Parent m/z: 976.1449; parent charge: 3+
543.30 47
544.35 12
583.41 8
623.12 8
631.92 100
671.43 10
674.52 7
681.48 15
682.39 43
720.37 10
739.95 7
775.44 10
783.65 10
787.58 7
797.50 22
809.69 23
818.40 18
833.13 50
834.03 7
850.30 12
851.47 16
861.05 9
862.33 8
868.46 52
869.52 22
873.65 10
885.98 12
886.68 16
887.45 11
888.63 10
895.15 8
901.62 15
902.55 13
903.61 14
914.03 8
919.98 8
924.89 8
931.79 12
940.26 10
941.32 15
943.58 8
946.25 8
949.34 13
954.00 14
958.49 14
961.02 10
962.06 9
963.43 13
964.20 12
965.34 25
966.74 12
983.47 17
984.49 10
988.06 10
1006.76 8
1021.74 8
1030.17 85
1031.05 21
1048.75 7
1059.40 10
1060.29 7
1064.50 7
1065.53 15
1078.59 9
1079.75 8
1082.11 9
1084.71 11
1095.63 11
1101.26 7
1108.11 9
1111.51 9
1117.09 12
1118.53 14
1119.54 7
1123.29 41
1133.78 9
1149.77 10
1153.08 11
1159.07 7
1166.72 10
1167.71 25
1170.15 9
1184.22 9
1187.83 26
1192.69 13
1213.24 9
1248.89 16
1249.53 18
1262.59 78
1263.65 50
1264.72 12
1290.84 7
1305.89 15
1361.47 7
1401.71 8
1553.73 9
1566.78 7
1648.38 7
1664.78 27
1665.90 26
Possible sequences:
1) INDPIESVDPTQQQVPAEM(ox)FQPLTGR 0.95
Calculated monoisotopic mass: 2925.4178 Da
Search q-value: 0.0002
Order not shown by the fragments: I1-I5, S7-V8, P10-T11, A17-M19, P22-R26
Fragment assignments:
631.92 → y11++
1030.17 → y18++
1262.59 → y11
868.46 → b8
1263.65 → y11 M+1
833.13 → b15++
543.30 → y5
682.39 → b6
1123.29 → y20++
1664.78 → b15
1665.90 → b15 M+1
1187.83 → y21++
965.34 → y8 or b9-H2O
809.69 → y14++
869.52 → b8 M+1
818.40 → y7
983.47 → b9
681.48 → y12++
1192.69 → b21++
544.35 → y5 M+1
873.65 → y15++
671.43 → y6
783.65 → b14++
984.49 → b9 M+1
583.41 → y10++

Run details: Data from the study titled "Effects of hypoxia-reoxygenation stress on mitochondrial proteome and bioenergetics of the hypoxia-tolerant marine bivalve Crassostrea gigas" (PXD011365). Organism(s): Magallana gigas. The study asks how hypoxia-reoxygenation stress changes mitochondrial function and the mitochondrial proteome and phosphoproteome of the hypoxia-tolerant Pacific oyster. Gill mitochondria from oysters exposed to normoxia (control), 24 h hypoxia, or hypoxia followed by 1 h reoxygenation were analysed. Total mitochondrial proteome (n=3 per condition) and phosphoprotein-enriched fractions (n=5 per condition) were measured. Sample conditions: material: gill mitochondria; extract: phosphoprotein-enriched mitochondrial proteins. Protease: trypsin. Fragments were measured at unit resolution, so match them within 0.5 m/z.